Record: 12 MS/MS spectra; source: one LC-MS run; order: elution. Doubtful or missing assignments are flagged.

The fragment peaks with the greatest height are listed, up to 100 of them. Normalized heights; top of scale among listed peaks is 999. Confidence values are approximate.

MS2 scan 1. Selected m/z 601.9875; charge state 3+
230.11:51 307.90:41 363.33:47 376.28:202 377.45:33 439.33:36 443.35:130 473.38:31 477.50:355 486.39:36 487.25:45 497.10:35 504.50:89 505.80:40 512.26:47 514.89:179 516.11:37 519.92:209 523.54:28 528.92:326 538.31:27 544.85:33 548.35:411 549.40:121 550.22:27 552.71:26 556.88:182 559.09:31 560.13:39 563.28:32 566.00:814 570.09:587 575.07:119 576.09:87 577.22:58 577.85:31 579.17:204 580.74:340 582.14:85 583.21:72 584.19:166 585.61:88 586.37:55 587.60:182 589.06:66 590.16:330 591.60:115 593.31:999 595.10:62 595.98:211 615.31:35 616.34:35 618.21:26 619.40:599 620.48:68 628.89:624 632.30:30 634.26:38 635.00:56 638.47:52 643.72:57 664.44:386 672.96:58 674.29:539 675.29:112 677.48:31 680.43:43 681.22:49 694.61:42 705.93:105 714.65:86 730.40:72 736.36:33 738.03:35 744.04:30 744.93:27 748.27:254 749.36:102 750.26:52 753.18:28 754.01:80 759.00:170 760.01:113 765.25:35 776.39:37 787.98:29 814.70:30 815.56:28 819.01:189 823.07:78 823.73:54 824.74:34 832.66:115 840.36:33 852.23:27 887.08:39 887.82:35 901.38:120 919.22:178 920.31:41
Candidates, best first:
1. [+229.1629]-DLTDTGSHEAATK[+229.1629] [confident]
Theoretical neutral mass: 1802.9416 Da
Protein's organism: Homo sapiens
Precursor neutral mass: 1802.941 Da
Annotation: 376.28 (y1+); 477.50 (y2+); 548.35 (y3+); 619.40 (y4+); 748.27 (y5+); 443.35 (y6++); 566.00 (y9++); 528.92 (b8++); 593.31 (b9++); 628.89 (b10++); 664.44 (b11++); 714.65 (b12++); 519.92 (b8-H2O++); 705.93 (b12-H2O++); 674.29 (b4+ or y11++); 595.98 (parent-H2O+++); 377.45 (y1+ 13C); 549.40 (y3+ 13C); 620.48 (y4+ 13C); 749.36 (y5+ 13C)

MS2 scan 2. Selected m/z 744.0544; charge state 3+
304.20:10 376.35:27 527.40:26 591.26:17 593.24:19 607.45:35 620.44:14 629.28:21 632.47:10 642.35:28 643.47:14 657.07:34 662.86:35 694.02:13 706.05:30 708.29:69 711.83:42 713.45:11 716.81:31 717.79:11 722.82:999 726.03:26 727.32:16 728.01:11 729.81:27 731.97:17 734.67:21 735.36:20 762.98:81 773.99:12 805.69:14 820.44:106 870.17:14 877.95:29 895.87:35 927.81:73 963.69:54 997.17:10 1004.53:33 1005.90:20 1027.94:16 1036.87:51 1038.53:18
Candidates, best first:
1. [+229.1629]-M[+15.9949]VN[+0.9840]DAEK[+229.1629]FAEEDK[+229.1629] [confident]
Theoretical neutral mass: 2229.1444 Da
Protein's organism: Homo sapiens
Precursor neutral mass: 2229.141 Da
Annotation: 376.35 (y1+); 820.44 (y5+); 662.86 (y7++); 762.98 (y9++); 877.95 (y11++); 706.05 (b8++)

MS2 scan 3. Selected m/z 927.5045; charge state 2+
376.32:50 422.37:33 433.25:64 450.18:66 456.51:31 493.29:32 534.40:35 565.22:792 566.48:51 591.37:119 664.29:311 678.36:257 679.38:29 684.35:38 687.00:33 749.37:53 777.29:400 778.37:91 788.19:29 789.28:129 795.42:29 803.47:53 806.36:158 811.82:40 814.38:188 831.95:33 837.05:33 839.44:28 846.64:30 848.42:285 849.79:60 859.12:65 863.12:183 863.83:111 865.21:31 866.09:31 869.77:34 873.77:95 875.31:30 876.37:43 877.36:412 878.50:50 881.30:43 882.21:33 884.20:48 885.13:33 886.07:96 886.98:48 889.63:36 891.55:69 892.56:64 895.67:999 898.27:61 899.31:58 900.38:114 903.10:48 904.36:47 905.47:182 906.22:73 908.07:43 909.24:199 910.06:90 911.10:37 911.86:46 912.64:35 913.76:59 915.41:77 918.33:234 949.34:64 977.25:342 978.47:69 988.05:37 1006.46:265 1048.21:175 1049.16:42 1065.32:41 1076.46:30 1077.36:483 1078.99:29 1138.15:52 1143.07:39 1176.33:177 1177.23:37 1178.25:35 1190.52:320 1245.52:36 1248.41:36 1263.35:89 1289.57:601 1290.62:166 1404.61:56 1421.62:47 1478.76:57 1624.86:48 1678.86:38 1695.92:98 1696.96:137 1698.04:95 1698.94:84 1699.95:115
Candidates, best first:
1. [+229.1629]-GYDVIAQ[+0.9840]AQSGTGK[+229.1629] [confident]
Theoretical neutral mass: 1852.9936 Da
Precursor neutral mass: 1852.994 Da
Annotation: 376.32 (y1+); 433.25 (y2+); 534.40 (y3+); 591.37 (y4+); 678.36 (y5+); 806.36 (y6+); 877.36 (y7+); 1006.46 (y8+); 1077.36 (y9+); 1190.52 (y10+); 1289.57 (y11+); 450.18 (b2+); 565.22 (b3+); 664.29 (b4+); 777.29 (b5+); 848.42 (b6+); 977.25 (b7+); 1048.21 (b8+); 1176.33 (b9+); 1263.35 (b10+); 1421.62 (b12+); 1478.76 (b13+); 789.28 (y6-NH3+); 1245.52 (b10-H2O+); 749.37 (a5+); 918.33 (parent-H2O++); 679.38 (y5+ 13C); 778.37 (b5+ 13C); 878.50 (y7+ 13C); 1049.16 (b8+ 13C); 1177.23 (b9+ 13C); 1290.62 (y11+ 13C)

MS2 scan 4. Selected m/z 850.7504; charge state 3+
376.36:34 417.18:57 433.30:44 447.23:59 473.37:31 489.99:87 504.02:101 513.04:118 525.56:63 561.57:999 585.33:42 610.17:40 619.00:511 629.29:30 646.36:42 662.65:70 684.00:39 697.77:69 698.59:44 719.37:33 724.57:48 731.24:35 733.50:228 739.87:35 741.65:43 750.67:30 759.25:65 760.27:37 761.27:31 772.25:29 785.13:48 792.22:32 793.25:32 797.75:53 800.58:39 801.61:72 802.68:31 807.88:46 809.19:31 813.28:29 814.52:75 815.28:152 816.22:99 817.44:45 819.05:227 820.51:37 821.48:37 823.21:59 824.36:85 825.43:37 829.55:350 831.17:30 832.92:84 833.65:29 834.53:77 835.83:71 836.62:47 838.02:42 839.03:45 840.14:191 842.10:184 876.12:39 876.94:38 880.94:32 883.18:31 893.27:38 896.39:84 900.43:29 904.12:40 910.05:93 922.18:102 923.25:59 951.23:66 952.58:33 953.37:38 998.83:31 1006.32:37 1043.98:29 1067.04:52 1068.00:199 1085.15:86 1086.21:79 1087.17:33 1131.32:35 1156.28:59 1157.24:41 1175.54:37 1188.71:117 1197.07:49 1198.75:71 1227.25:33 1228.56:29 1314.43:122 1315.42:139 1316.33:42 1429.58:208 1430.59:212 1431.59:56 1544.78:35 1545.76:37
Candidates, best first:
1. [+229.1629]-SREYQLN[+0.9840]DSAAYYLNDLER [confident]
Theoretical neutral mass: 2549.2237 Da
Protein's organism: Homo sapiens
Precursor neutral mass: 2549.229 Da
Annotation: 417.18 (y3+); 759.25 (y6+); 922.18 (y7+); 1085.15 (y8+); 1156.28 (y9+); 1314.43 (y11+); 1429.58 (y12+); 829.55 (y14++); 1006.32 (b6+); 504.02 (b6++); 561.57 (b7++); 619.00 (b8++); 697.77 (b10++); 733.50 (b11++); 815.28 (b12++); 896.39 (b13++); 1068.00 (b16++); 1188.71 (b18++); 760.27 (y6+ 13C); 923.25 (y7+ 13C); 1157.24 (y9+ 13C); 1430.59 (y12+ 13C)

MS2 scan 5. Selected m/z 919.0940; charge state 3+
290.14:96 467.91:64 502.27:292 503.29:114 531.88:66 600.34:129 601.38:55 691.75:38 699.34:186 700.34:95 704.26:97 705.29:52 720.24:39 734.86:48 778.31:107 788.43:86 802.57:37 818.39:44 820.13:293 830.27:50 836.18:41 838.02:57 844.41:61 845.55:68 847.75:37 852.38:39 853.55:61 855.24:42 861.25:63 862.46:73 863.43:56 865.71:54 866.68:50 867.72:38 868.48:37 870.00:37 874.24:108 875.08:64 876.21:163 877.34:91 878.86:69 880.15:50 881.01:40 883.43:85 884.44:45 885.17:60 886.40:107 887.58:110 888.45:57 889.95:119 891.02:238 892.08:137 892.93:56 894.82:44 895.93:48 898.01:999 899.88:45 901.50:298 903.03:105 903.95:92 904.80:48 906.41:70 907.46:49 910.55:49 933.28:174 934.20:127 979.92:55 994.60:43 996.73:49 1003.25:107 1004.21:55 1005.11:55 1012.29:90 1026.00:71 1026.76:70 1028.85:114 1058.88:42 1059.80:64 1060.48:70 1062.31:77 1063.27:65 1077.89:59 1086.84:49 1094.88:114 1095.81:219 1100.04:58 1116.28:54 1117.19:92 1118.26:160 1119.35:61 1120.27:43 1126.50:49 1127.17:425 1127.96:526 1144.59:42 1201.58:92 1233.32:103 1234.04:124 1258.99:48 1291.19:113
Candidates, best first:
1. [+229.1629]-LQEVPHEGPM[+15.9949]C[+57.0215]DLLWSDPDDR with an M+1 precursor [fairly confident]
Theoretical neutral mass: 2753.2628 Da
Precursor neutral mass: 2754.260 Da (M+1 peak)
Annotation: 290.14 (y2+); 704.26 (y6+); 1003.25 (y8+); 818.39 (y13++); 979.92 (y16++); 1028.85 (y17++); 1077.89 (y18++); 600.34 (b3+); 699.34 (b4+); 820.13 (b12++); 876.21 (b13++); 1026.00 (b15++); 1127.17 (b17++); 1233.32 (b19++); 778.31 (b5-H2O+); 502.27 (y4+ or y8++); 933.28 (b14++ or b6+); 601.38 (b3+ 13C); 700.34 (b4+ 13C); 705.29 (y6+ 13C); 1004.21 (y8+ 13C)

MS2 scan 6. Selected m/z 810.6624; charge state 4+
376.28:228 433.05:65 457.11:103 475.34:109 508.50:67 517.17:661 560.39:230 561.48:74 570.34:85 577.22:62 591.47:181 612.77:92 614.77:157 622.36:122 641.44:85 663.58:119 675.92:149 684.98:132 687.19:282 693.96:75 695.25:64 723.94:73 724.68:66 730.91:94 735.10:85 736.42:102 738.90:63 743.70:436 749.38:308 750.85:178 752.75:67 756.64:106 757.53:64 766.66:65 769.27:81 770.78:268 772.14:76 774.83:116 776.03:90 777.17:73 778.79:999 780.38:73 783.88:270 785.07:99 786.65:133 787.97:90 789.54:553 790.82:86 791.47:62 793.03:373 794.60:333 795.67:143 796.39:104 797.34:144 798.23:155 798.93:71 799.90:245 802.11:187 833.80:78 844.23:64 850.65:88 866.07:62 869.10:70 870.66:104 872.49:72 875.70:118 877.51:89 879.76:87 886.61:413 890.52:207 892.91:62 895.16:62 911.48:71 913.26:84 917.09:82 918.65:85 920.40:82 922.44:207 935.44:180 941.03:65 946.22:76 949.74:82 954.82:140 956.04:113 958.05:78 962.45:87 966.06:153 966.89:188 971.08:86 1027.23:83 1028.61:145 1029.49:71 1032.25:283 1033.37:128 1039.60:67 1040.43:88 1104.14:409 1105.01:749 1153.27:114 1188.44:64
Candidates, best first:
1. [+229.1629]-AYHEQLTVAEITNAC[+57.0215]FEPANQM[+15.9949]VK[+229.1629] with an M+1 precursor [leaning]
Precursor neutral mass: 3238.620 Da (M+1 peak)
Annotation: 376.28 (y1+); 475.34 (y2+); 622.36 (y3+); 935.44 (y6+); 850.65 (b13++); 966.06 (b15++); 1039.60 (b16++); 1104.14 (b17++)

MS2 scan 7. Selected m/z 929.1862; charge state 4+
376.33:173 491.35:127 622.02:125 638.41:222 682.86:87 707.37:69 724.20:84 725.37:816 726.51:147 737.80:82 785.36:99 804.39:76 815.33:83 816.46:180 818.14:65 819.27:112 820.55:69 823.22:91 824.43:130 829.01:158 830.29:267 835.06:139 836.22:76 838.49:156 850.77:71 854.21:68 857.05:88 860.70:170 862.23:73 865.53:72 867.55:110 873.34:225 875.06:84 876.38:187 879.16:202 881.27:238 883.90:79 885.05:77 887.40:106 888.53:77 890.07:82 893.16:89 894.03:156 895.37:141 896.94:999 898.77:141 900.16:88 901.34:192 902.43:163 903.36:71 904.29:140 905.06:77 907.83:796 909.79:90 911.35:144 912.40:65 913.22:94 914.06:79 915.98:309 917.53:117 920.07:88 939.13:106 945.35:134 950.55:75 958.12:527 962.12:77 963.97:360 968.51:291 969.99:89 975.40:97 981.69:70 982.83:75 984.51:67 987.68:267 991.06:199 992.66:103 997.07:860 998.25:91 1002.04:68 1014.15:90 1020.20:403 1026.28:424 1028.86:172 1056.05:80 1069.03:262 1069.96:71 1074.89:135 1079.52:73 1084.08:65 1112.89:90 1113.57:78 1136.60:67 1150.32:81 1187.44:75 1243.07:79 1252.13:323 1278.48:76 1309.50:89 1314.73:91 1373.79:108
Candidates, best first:
1. [+229.1629]-M[+15.9949]TVAHMWFDNQIHEADTTEN[+0.9840]QSGVSFDK[+229.1629] [tentative]
2. [+229.1629]-MTVAHM[+15.9949]WFDNQIHEADTTEN[+0.9840]QSGVSFDK[+229.1629] [doubtful]
3. [+229.1629]-M[+15.9949]TVAHMWFDN[+0.9840]QIHEADTTENQSGVSFDK[+229.1629] [doubtful]
4. [+229.1629]-M[+15.9949]TVAHMWFDNQIHEADTTENQ[+0.9840]SGVSFDK[+229.1629] [doubtful]
Protein's organism: Homo sapiens
Precursor neutral mass: 3712.716 Da
Annotation, taking the likeliest candidate: 376.33 (y1+); 491.35 (y2+); 638.41 (y3+); 725.37 (y4+); 824.43 (y5+); 881.27 (y6+); 968.51 (y7+); 785.36 (b5+); 682.86 (b9++); 1028.86 (b15++); 1187.44 (b18++); 1252.13 (b19++); 1309.50 (b20++); 1373.79 (b21++); 997.07 (b24+++); 1026.28 (b25+++); 707.37 (y4-H2O+); 950.55 (y7-H2O+); 984.51 (b14-H2O++); 1243.07 (b19-H2O++); 726.51 (y4+ 13C)

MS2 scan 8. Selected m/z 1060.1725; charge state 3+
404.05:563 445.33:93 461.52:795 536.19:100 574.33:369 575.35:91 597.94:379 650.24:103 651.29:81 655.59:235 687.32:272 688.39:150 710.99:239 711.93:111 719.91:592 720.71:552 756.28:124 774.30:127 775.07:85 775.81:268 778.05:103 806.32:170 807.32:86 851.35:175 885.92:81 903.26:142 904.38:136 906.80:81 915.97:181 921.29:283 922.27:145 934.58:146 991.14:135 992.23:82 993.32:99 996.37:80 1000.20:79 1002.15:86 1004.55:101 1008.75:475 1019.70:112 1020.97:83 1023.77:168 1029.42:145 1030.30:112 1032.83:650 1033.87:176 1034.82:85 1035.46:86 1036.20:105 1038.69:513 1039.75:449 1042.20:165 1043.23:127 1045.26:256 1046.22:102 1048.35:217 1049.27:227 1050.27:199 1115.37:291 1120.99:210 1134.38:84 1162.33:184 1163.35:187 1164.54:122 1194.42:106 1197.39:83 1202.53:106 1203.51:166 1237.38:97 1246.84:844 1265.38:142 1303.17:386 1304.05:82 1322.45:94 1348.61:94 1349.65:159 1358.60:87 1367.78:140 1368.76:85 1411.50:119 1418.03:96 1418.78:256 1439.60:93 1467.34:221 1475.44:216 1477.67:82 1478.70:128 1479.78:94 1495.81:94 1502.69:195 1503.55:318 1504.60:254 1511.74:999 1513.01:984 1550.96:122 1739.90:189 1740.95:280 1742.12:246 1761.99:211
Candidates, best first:
1. [+229.1629]-NTEISFQLGEEFDETTADDRN[+0.9840]C[+57.0215]K[+229.1629] [fairly confident]
Theoretical neutral mass: 3177.4814 Da
Protein's organism: Homo sapiens
Precursor neutral mass: 3177.496 Da
Annotation: 536.19 (y2+); 1439.60 (y10+); 778.05 (y11++); 851.35 (y12++); 915.97 (y13++); 1008.75 (y15++); 1246.84 (y19++); 1303.17 (y20++); 1367.78 (y21++); 1418.03 (y22++); 445.33 (b2+); 574.33 (b3+); 687.32 (b4+); 774.30 (b5+); 921.29 (b6+); 1348.61 (b10+); 1477.67 (b11+); 1739.90 (b13+); 1036.20 (b16++); 756.28 (b5-H2O+); 1202.53 (b9-NH3+); 461.52 (b6++ or y5++); 575.35 (b3+ 13C); 688.39 (b4+ 13C)

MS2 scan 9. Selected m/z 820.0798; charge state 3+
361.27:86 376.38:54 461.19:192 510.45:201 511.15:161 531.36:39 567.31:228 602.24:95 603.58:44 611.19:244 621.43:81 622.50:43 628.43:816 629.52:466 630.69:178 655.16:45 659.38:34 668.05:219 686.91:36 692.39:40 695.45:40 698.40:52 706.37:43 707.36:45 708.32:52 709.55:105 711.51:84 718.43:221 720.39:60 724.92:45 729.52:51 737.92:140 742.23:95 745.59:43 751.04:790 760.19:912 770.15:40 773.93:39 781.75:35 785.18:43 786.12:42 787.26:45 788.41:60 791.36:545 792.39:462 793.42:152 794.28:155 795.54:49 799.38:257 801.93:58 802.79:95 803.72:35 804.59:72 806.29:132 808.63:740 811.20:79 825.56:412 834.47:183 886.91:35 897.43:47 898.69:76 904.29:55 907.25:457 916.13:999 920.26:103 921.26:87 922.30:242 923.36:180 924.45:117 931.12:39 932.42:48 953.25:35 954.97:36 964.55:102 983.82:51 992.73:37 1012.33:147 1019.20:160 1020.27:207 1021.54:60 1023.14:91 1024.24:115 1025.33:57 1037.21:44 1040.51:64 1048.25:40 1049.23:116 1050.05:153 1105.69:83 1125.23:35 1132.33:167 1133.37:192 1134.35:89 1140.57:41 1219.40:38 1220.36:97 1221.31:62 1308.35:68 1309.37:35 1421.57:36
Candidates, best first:
1. [+229.1629]-DLYANN[+0.9840]VLSGGTTMYPGIADR [leaning]
2. [+229.1629]-DLYAN[+0.9840]NVLSGGTTMYPGIADR [doubtful]
Precursor neutral mass: 2457.218 Da
Annotation, taking the likeliest candidate: 361.27 (y3+); 531.36 (y5+); 628.43 (y6+); 791.36 (y7+); 922.30 (y8+); 1023.14 (y9+); 692.39 (b4+); 806.29 (b5+); 1020.27 (b7+); 668.05 (b11++); 718.43 (b12++); 834.47 (b14++); 916.13 (b15++); 964.55 (b16++); 825.56 (b14-H2O++); 1133.37 (b8+ or b20-H2O++); 1220.36 (b9+ or y12-H2O+); 923.36 (y8+ 13C)

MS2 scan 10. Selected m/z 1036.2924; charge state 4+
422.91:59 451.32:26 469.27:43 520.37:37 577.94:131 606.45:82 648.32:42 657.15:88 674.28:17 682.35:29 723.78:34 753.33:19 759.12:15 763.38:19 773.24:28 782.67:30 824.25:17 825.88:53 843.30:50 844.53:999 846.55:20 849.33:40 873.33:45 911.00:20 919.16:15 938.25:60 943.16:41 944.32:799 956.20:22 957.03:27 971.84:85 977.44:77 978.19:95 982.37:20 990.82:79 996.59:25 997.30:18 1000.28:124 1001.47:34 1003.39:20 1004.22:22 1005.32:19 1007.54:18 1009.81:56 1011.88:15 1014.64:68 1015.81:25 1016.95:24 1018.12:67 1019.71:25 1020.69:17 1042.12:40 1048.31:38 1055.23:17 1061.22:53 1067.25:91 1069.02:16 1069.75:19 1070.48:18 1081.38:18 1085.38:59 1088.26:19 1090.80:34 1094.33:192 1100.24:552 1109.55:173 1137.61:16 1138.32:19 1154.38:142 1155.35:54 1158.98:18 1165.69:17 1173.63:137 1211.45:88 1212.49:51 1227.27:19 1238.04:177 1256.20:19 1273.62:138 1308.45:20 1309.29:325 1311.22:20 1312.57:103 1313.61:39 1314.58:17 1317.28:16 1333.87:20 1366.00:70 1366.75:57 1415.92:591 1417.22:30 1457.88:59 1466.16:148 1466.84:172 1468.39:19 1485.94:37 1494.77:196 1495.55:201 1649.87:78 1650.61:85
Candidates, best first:
1. [+229.1629]-SVGDGET[-18.0106]VEFDVVEGEK[+229.1629]GAEAANVTGPGGVPVQGSK[+229.1629] [doubtful]
2. [+229.1629]-S[-18.0106]VGDGETVEFDVVEGEK[+229.1629]GAEAANVTGPGGVPVQGSK[+229.1629] [doubtful]
3. [+229.1629]-SVGD[-18.0106]GETVEFDVVEGEK[+229.1629]GAEAANVTGPGGVPVQGSK[+229.1629] [doubtful]
Precursor neutral mass: 4141.140 Da
Annotation, taking the likeliest candidate: 648.32 (y4+); 844.53 (y6+); 1000.28 (y8+); 1154.38 (y10+); 577.94 (y10++); 1211.45 (y11+); 606.45 (y11++); 1312.57 (y12+); 657.15 (y12++); 956.20 (b8+); 1085.38 (b9+); 1109.55 (b17++); 1173.63 (b19++); 1238.04 (b20++); 1273.62 (b21++); 1309.29 (b22++); 1366.00 (b23++); 1415.92 (b24++); 1466.16 (b25++); 1494.77 (b26++); 1650.61 (y16-NH3+); 938.25 (b8-H2O+); 1067.25 (b9-H2O+); 1001.47 (y8+ 13C); 1155.35 (y10+ 13C); 1212.49 (y11+ 13C); 1313.61 (y12+ 13C)

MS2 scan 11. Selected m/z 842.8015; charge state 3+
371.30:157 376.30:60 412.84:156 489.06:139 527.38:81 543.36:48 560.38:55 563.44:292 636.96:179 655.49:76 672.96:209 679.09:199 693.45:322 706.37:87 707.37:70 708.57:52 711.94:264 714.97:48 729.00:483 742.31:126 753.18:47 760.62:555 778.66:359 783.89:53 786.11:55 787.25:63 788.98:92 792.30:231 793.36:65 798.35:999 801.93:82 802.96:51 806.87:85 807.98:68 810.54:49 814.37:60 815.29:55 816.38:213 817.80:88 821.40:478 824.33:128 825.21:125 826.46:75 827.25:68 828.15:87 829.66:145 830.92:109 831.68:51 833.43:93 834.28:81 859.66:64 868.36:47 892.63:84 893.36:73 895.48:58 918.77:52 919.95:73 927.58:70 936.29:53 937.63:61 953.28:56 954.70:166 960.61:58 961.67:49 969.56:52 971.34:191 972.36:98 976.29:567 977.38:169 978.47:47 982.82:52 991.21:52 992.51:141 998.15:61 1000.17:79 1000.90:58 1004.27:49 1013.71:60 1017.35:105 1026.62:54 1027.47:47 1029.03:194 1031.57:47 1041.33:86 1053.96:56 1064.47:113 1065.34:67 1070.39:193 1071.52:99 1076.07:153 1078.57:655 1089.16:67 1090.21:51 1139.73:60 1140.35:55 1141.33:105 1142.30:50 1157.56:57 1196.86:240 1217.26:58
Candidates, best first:
1. [+229.1629]-RILPDGEDFLAVQTSQGVPVR [confident]
Theoretical neutral mass: 2525.3805 Da
Protein's organism: Homo sapiens
Precursor neutral mass: 2525.383 Da
Annotation: 742.31 (y7+); 971.34 (y9+); 1070.39 (y10+); 1141.33 (y11+); 824.33 (b5+); 412.84 (b5++); 563.44 (b8++); 636.96 (b9++); 693.45 (b10++); 729.00 (b11++); 778.66 (b12++); 1029.03 (b17++); 1078.57 (b18++); 992.51 (b7-H2O+); 833.43 (b13-H2O++); 527.38 (y5+ or y10-NH3++); 972.36 (y9+ 13C); 1071.52 (y10+ 13C); 1142.30 (y11+ 13C)

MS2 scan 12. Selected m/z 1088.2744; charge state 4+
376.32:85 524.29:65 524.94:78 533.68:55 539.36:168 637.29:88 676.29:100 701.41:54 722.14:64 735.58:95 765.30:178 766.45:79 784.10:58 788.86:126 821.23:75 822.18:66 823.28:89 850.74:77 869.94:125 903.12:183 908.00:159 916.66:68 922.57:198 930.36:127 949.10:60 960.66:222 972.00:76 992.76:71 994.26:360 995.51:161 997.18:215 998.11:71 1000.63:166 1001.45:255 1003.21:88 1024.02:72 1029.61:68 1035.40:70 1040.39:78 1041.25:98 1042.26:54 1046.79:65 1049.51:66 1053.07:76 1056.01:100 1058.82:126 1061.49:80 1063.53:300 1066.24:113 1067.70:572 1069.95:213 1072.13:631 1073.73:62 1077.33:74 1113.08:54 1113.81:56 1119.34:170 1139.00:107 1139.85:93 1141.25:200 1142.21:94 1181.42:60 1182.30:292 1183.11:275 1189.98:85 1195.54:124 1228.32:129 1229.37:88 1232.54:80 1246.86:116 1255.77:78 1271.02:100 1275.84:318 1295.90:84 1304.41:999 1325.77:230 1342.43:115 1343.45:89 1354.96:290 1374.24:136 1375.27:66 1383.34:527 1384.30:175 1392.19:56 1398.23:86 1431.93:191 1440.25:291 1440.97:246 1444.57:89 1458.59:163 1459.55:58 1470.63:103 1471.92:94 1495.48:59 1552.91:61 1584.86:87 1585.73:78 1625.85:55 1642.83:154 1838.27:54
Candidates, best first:
1. [+229.1629]-FM[+15.9949]IQGGDFSNQNGTGGESIYGEK[+229.1629]FEDENFHYK[+229.1629] with an M+1 precursor [leaning]
Precursor neutral mass: 4349.068 Da (M+1 peak)
Annotation: 376.32 (y1+); 539.36 (y2+); 676.29 (y3+); 823.28 (y4+); 1066.24 (y6+); 533.68 (y6++); 1181.42 (y7+); 908.00 (y10++); 1139.00 (y14++); 1246.86 (y16++); 850.74 (y17+++); 1304.41 (y18++); 869.94 (y18+++); 1354.96 (y19++); 1383.34 (y20++); 922.57 (y20+++); 1440.25 (y21++); 960.66 (y21+++); 1003.21 (y22+++); 1041.25 (y23+++); 1119.34 (y25+++); 1195.54 (y28+++); 524.29 (b2+); 637.29 (b3+); 765.30 (b4+); 994.26 (b7+); 1141.25 (b8+); 1228.32 (b9+); 1342.43 (b10+); 1470.63 (b11+); 1584.86 (b25++); 1271.02 (b30+++); 1049.51 (y6-NH3+); 1374.24 (y20-H2O++); 1275.84 (y17++ or y30+++); 766.45 (b4+ 13C); 1142.21 (b8+ 13C); 1229.37 (b9+ 13C); 1343.45 (b10+ 13C)

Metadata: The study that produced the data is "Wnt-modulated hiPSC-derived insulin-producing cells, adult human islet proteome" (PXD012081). The origin of the sample is Homo sapiens. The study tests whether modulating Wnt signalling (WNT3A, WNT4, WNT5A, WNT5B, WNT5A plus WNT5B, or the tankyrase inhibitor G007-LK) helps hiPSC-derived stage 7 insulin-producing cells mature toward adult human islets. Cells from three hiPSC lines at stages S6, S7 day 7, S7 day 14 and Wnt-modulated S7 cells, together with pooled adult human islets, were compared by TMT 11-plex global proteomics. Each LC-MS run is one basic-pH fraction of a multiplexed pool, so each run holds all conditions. Peptides were generated by digestion with trypsin. Mass spectrometer: Orbitrap Fusion. Fragmentation method: CID. Low-resolution MS/MS; allow 0.5 m/z on fragment masses.